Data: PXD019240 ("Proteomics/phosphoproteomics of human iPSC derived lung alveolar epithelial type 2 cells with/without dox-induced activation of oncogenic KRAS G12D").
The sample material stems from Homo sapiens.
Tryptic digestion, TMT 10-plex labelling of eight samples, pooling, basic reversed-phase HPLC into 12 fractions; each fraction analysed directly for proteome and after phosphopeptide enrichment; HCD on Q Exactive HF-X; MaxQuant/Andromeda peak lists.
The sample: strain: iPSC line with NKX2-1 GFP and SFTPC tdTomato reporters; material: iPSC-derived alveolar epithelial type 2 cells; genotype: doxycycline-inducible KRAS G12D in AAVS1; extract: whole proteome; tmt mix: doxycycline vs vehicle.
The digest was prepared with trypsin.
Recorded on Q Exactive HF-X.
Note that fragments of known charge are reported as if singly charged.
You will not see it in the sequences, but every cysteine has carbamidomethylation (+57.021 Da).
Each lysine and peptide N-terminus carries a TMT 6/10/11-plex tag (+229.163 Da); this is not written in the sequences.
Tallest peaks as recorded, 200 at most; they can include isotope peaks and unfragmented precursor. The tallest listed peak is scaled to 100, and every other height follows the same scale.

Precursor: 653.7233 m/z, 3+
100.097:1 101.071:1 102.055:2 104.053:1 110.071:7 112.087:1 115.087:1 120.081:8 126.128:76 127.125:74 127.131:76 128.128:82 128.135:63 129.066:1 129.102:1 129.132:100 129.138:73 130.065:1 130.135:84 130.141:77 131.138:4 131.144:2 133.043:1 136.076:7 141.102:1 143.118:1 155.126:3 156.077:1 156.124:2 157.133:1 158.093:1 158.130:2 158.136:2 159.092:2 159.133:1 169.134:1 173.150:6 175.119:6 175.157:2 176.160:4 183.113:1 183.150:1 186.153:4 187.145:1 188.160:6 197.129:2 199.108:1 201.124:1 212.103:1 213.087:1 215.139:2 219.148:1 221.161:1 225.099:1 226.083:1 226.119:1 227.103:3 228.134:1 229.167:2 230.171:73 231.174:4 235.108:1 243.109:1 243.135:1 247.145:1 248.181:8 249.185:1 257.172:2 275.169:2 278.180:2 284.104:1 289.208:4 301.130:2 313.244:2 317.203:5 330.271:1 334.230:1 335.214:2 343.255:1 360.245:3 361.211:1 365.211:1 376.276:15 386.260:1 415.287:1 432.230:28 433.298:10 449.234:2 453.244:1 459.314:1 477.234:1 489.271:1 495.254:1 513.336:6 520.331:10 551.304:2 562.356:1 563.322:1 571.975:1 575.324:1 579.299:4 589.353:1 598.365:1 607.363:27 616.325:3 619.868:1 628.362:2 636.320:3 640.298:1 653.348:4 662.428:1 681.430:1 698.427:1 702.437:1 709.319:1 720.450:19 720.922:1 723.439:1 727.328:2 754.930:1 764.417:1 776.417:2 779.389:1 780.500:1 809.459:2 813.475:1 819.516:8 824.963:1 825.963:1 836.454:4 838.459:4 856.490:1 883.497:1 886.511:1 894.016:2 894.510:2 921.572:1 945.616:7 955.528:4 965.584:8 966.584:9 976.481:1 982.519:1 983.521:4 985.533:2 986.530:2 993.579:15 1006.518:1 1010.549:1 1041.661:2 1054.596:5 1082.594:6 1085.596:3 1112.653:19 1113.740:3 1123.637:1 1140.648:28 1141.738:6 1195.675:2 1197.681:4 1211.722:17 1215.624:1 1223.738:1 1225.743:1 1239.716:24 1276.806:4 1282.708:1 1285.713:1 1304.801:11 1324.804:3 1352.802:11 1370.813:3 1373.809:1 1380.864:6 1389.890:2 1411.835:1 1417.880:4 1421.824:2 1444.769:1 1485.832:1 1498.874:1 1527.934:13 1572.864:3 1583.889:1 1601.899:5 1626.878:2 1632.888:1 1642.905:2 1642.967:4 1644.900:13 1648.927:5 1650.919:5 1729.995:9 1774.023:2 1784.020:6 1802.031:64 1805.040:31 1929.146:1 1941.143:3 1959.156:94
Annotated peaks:
376.276,y1
433.298,y2
520.331,y3
607.363,y4
720.450,y5
819.516,y6
966.584,y7
662.428,y8²⁺
1380.864,y9
1527.934,y10
1642.967,y11
317.203,b1
432.230,b2
579.299,b3
636.320,b4
993.579,b5
1140.648,b6
1239.716,b7
1352.802,b8
1583.889,b11
415.287,y2-H2O
589.353,y4-H2O
702.437,y5-H2O
813.475,y11-NH3²⁺
1421.824,b9-H2O
754.930,b10-H2O²⁺
289.208,a1
551.304,a3
965.584,a5
1112.653,a6
1211.722,a7
1324.804,a8
1959.156,precursor
562.356,int. FGK
120.081,F immonium
230.171,intact tag
126.128,reporter ion
127.125,reporter ion
127.131,reporter ion
128.128,reporter ion
128.135,reporter ion
129.132,reporter ion
129.138,reporter ion
130.135,reporter ion
130.141,reporter ion
131.138,reporter ion
131.144,reporter ion
231.174,intact tag iso1
Suggested sequence: SDFGKFVLSSGK
Estimated confidence: firm
Modified residues: only the fixed ones
Intensity explained: 74%
Backbone bonds with an ion: 11 of 11
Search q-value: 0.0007
Species: Homo sapiens
Neutral mass: 1958.148 Da
Residues the ladder does not order: none